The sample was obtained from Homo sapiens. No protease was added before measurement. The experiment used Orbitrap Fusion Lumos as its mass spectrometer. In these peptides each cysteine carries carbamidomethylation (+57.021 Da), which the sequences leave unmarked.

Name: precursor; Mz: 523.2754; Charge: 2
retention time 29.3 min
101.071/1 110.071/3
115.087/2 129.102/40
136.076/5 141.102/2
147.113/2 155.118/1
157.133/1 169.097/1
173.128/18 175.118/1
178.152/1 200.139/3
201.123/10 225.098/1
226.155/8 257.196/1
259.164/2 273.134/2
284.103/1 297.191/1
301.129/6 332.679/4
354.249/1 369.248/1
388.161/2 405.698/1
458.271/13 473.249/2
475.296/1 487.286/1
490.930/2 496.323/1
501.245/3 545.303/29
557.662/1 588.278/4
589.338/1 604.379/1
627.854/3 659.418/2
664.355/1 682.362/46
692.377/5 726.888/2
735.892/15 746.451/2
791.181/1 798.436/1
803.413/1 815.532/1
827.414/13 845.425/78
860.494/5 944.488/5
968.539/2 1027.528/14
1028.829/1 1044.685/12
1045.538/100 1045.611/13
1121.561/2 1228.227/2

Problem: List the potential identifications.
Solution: TVYHSPVSR (99%)

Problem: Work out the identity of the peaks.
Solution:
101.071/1 [?] 110.071/3 [H immonium]
115.087/2 [?] 129.102/40 [?]
136.076/5 [Y immonium] 141.102/2 [?]
147.113/2 [?] 155.118/1 [?]
157.133/1 [?] 169.097/1 [?]
173.128/18 [a2+] 175.118/1 [y1+]
178.152/1 [?] 200.139/3 [?]
201.123/10 [b2+] 225.098/1 [internal HS]
226.155/8 [?] 257.196/1 [?]
259.164/2 [?] 273.134/2 [internal YH-CO]
284.103/1 [?] 297.191/1 [?]
301.129/6 [internal YH] 332.679/4 [y6-H2O++]
354.249/1 [?] 369.248/1 [?]
388.161/2 [internal YHS] 405.698/1 [?]
458.271/13 [y4+] 473.249/2 [a4+]
475.296/1 [?] 487.286/1 [?]
490.930/2 [?] 496.323/1 [?]
501.245/3 [b4+] 545.303/29 [y5+]
557.662/1 [?] 588.278/4 [b5+]
589.338/1 [?] 604.379/1 [?]
627.854/3 [?] 659.418/2 [?]
664.355/1 [y6-H2O+] 682.362/46 [y6+]
692.377/5 [?] 726.888/2 [?]
735.892/15 [?] 746.451/2 [?]
791.181/1 [?] 798.436/1 [?]
803.413/1 [?] 815.532/1 [?]
827.414/13 [y7-H2O+] 845.425/78 [y7+]
860.494/5 [?] 944.488/5 [y8+]
968.539/2 [?] 1027.528/14 [?]
1028.829/1 [?] 1044.685/12 [?]
1045.538/100 [prec+] 1045.611/13 [?]
1121.561/2 [?] 1228.227/2 [?]

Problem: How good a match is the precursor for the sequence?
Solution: Using the theoretical m/z of 523.2749, one obtains an error of +1.0 ppm.

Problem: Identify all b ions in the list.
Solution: b2, b4 and b5.

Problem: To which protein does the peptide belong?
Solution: Protein regulator of cytokinesis 1 (PRC1, O43663), residues 509 to 517.